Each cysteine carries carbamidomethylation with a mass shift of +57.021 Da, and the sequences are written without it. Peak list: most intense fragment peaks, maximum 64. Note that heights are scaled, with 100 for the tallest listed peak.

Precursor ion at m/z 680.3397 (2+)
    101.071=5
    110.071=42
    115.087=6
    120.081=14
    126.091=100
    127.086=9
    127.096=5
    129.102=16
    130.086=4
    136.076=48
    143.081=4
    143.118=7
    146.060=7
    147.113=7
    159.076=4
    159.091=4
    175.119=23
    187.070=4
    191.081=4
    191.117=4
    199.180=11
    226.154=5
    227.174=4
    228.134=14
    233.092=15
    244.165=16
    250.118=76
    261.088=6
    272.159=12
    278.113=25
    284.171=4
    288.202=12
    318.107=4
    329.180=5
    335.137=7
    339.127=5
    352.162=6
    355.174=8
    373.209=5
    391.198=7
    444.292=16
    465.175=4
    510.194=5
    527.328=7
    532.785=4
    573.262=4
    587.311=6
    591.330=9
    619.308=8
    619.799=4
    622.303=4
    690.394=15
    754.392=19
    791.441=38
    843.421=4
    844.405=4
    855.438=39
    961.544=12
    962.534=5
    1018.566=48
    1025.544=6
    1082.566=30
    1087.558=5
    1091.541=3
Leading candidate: NYGK(+42.01)TYM(+15.99)GVIR
ID confidence: 0.99
Mods: acetylation on K4 and oxidation on M7 | Formula: C60H94N16O18S | Theoretical neutral mass: 1358.6653 Da | Mass error: -0.3 ppm | Intensity explained: 66% | Neutral mass: 1358.665 Da | Order not shown by the fragments: N1-Y2, G8-V9
Peak annotations: 126.09 is imm. K(ac)-NH3; 127.10 is imm. K(ac)-NH3 iso1; 136.08 is imm. Y; 143.12 is imm. K(ac); 175.12 is y1; 250.12 is a2; 261.09 is b2-NH3; 278.11 is b2; 288.20 is y2; 318.11 is b3-NH3; 329.18 is int. GK(+42.01)T; 335.14 is b3; 391.20 is int. YGK(+42.01); 444.29 is y4; 527.33 is y5-CH4SO; 532.79 is y9-H2O++; 591.33 is y5; 690.39 is y6-CH4SO; 754.39 is y6; 791.44 is y7-CH4SO; 855.44 is y7; 961.54 is y8-CH4SO; 1018.57 is y9-CH4SO; 1025.54 is y8; 1082.57 is y9

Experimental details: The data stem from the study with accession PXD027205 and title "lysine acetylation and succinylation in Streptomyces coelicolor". The sample was obtained from Streptomyces coelicolor. Experimental condition: strain: M145; material: mycelium cells; medium: TSB with 50 mM glucose; time: log phase, 2 days. For digestion, trypsin was used. Fragmentation by HCD; spectra measured on Q Exactive HF-X.